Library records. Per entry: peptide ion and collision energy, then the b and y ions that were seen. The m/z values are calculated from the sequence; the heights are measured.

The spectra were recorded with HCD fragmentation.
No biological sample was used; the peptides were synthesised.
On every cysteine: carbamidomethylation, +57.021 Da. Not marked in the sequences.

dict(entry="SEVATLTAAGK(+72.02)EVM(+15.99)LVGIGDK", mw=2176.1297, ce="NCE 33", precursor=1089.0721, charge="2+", ions={147.113: (34, "y1"), 217.082: (62, "b2"), 316.150: (70, "b3"), 319.161: (55, "y3"), 387.187: (32, "b4"), 432.245: (16, "y4"), 489.267: (100, "y5"), 588.335: (44, "y6"), 701.419: (19, "y7")})

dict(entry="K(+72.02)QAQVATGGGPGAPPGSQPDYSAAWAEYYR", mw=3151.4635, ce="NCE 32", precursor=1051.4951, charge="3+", ions={175.119: (5, "y1"), 329.182: (3, "b2"), 338.182: (5, "y2"), 351.166: (1, "y5 2+"), 428.730: (1, "b8 2+"), 457.241: (2, "b9 2+"), 485.751: (2, "b10 2+"), 501.246: (6, "y3"), 528.278: (3, "b4"), 534.278: (1, "b11 2+"), 562.788: (4, "b12 2+"), 598.307: (1, "b13 2+"), 627.346: (9, "b5"), 630.288: (5, "y4"), 640.291: (1, "y10 2+"), 698.383: (9, "b6"), 701.325: (9, "y5"), 746.331: (4, "y12 2+"), 799.431: (2, "b7"), 853.876: (1, "y14 2+"), 856.452: (2, "b8"), 882.387: (1, "y15 2+"), 887.405: (7, "y6"), 913.474: (2, "b9"), 930.913: (4, "y16 2+"), 958.442: (7, "y7"), 970.495: (5, "b10"), 979.439: (100, "y17 2+"), 1014.958: (1, "y18 2+"), 1029.479: (3, "y8"), 1043.469: (1, "y19 2+"), 1067.548: (1, "b11"), 1091.995: (1, "y20 2+"), 1116.511: (6, "y9"), 1124.569: (2, "b12"), 1177.527: (1, "y23 2+"), 1195.607: (19, "b13"), 1279.574: (4, "y10"), 1292.659: (1, "b14"), 1394.601: (2, "y11"), 1491.654: (18, "y12"), 1533.766: (1, "b17"), 1619.713: (1, "y13"), 1661.824: (1, "b18"), 1706.745: (1, "y14"), 1763.766: (1, "y15"), 1860.819: (1, "y16"), 1957.871: (3, "y17")})

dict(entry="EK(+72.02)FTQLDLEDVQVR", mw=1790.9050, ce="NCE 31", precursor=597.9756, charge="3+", ions={175.119: (56, "y1"), 274.187: (15, "y2"), 330.166: (39, "b2"), 353.674: (3, "b5 2+"), 402.246: (42, "y3"), 410.216: (7, "b6 2+"), 429.738: (1, "y7 2+"), 477.234: (45, "b3"), 487.251: (1, "y8 2+"), 501.314: (60, "y4"), 543.793: (1, "y9 2+"), 578.282: (14, "b4"), 616.341: (100, "y5"), 646.306: (1, "b10 2+"), 658.346: (1, "y11 2+"), 695.840: (1, "b11 2+"), 706.341: (23, "b5"), 745.384: (79, "y6"), 819.425: (12, "b6"), 858.468: (33, "y7"), 934.452: (12, "b7"), 973.495: (36, "y8"), 1047.536: (1, "b8"), 1086.579: (2, "y9"), 1291.605: (1, "b10")})

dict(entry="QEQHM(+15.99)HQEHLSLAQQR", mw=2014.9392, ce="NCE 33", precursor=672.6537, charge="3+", ions={175.119: (100, "y1"), 303.178: (38, "y2"), 386.167: (23, "b3"), 431.236: (56, "y3"), 502.273: (86, "y4"), 615.357: (78, "y5")})

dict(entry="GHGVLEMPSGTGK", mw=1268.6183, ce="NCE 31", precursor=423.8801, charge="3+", ions={147.113: (100, "y1"), 195.088: (11, "b2"), 204.134: (14, "y2"), 252.109: (1, "b3"), 273.648: (33, "y6 2+"), 297.156: (1, "b6 2+"), 305.182: (3, "y3"), 339.168: (2, "y7 2+"), 351.178: (15, "b4"), 362.203: (9, "y4"), 449.235: (28, "y5"), 464.262: (22, "b5"), 483.229: (1, "b10 2+"), 533.753: (5, "b11 2+"), 546.288: (69, "y6"), 593.304: (46, "b6"), 677.329: (4, "y7"), 724.345: (13, "b7"), 806.371: (1, "y8")})

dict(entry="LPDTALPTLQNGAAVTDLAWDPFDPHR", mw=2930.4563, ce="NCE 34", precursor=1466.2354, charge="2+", ions={175.119: (14, "y1"), 211.144: (2, "b2"), 326.171: (2, "b3"), 409.231: (100, "y3"), 427.219: (3, "b4"), 498.256: (28, "b5"), 524.258: (2, "y4"), 611.340: (4, "b6"), 768.379: (62, "y6"), 883.406: (5, "y7"), 1069.485: (3, "y8"), 1140.522: (3, "y9"), 1253.606: (8, "y10"), 1368.633: (2, "y11"), 1469.681: (6, "y12"), 1568.749: (3, "y13"), 1639.786: (3, "y14"), 1767.845: (2, "y16")})

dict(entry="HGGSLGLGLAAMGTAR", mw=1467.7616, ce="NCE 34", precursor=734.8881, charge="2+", ions={175.119: (100, "y1"), 195.088: (76, "b2"), 246.156: (6, "y2"), 252.109: (12, "b3"), 339.141: (29, "b4"), 347.204: (6, "y3"), 404.225: (7, "y4"), 432.240: (6, "b10 2+"), 452.225: (12, "b5"), 509.247: (21, "b6"), 535.266: (10, "y5"), 606.303: (12, "y6"), 622.331: (15, "b7"), 677.340: (32, "y7"), 679.352: (8, "b8"), 790.424: (10, "y8"), 847.445: (39, "y9"), 934.510: (7, "b11"), 960.530: (20, "y10"), 1017.551: (73, "y11"), 1130.635: (14, "y12"), 1217.667: (20, "y13"), 1274.688: (48, "y14"), 1331.710: (84, "y15")})

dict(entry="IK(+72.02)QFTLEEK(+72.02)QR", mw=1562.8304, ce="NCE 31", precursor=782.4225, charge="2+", ions={175.119: (79, "y1"), 303.178: (16, "y2"), 314.207: (100, "b2"), 381.193: (2, "y5 2+"), 402.237: (4, "b6 2+"), 437.735: (3, "y6 2+"), 442.266: (28, "b3"), 466.758: (2, "b7 2+"), 488.259: (10, "y7 2+"), 503.294: (17, "y3"), 531.279: (28, "b8 2+"), 589.334: (4, "b4"), 632.336: (17, "y4"), 695.367: (7, "b10 2+"), 725.880: (2, "y10 2+"), 761.379: (32, "y5"), 874.463: (22, "y6"), 975.511: (33, "y7"), 1122.579: (57, "y8"), 1250.638: (72, "y9"), 1389.726: (1, "b10"), 1450.754: (10, "y10")})

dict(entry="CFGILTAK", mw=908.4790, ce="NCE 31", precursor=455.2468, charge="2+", ions={147.113: (40, "y1"), 218.150: (24, "y2"), 308.106: (19, "b2"), 319.198: (33, "y3"), 365.128: (19, "b3"), 375.231: (5, "y7 2+"), 432.282: (35, "y4"), 545.366: (6, "y5"), 602.387: (100, "y6"), 749.456: (26, "y7")})

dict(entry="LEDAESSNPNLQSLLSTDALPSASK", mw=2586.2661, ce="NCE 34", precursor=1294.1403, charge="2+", ions={147.113: (4, "y1"), 234.145: (7, "y2"), 243.134: (6, "b2"), 305.182: (8, "y3"), 358.161: (10, "b3"), 392.214: (6, "y4"), 429.198: (6, "b4"), 489.267: (100, "y5"), 558.241: (6, "b5"), 602.351: (12, "y6"), 645.273: (2, "b6"), 673.388: (11, "y7"), 788.415: (7, "y8"), 846.348: (2, "b8"), 871.470: (2, "y17 2+"), 889.463: (7, "y9"), 976.495: (22, "y10"), 1089.579: (13, "y11"), 1170.527: (3, "b11"), 1202.663: (5, "y12"), 1289.695: (16, "y13"), 1417.753: (5, "y14"), 1530.837: (3, "y15"), 1741.933: (13, "y17")})

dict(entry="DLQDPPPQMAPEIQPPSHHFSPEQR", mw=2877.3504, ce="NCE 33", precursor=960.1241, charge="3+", ions={175.119: (28, "y1"), 229.118: (19, "b2"), 303.178: (29, "y2"), 357.177: (13, "b3"), 450.720: (7, "y7 2+"), 472.204: (12, "b4"), 519.249: (5, "y8 2+"), 529.273: (19, "y4"), 569.257: (6, "b5"), 611.292: (4, "y10 2+"), 616.305: (25, "y5"), 659.818: (100, "y11 2+"), 666.309: (5, "b6"), 763.362: (36, "b7"), 763.373: (36, "y6"), 780.389: (5, "y13 2+"), 844.911: (5, "y14 2+"), 891.421: (4, "b8"), 893.437: (51, "y15 2+"), 900.432: (30, "y7"), 928.956: (16, "y16 2+"), 994.476: (15, "y17 2+"), 1037.491: (10, "y8"), 1107.031: (45, "y19 2+"), 1124.523: (8, "y9"), 1155.558: (53, "y20 2+"), 1190.551: (45, "b11"), 1204.084: (37, "y21 2+"), 1221.576: (19, "y10"), 1318.629: (90, "y11"), 1446.687: (13, "y12"), 1560.736: (7, "b14"), 1785.867: (23, "y15")})

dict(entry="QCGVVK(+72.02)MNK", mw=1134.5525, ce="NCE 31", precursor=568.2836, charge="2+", ions={147.113: (30, "y1"), 261.156: (56, "y2"), 296.660: (1, "y4 2+"), 346.118: (18, "b3"), 346.194: (10, "y5 2+"), 392.196: (60, "y3"), 395.728: (1, "y6 2+"), 424.239: (1, "y7 2+"), 445.186: (1, "b4"), 504.254: (1, "y8 2+"), 544.255: (1, "b5"), 592.312: (84, "y4"), 691.381: (100, "y5"), 744.371: (1, "b6"), 790.449: (13, "y6"), 847.471: (75, "y7")})

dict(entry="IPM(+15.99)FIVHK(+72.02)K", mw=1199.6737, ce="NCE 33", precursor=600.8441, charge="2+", ions={147.113: (14, "y1"), 211.144: (7, "b2"), 347.229: (23, "y2"), 484.288: (25, "y3"), 495.776: (8, "y7 2+"), 505.248: (9, "b4"), 544.302: (100, "y8 2+"), 583.356: (15, "y4"), 696.440: (13, "y5"), 843.509: (37, "y6"), 854.459: (7, "b7"), 990.544: (17, "y7"), 1087.597: (8, "y8")})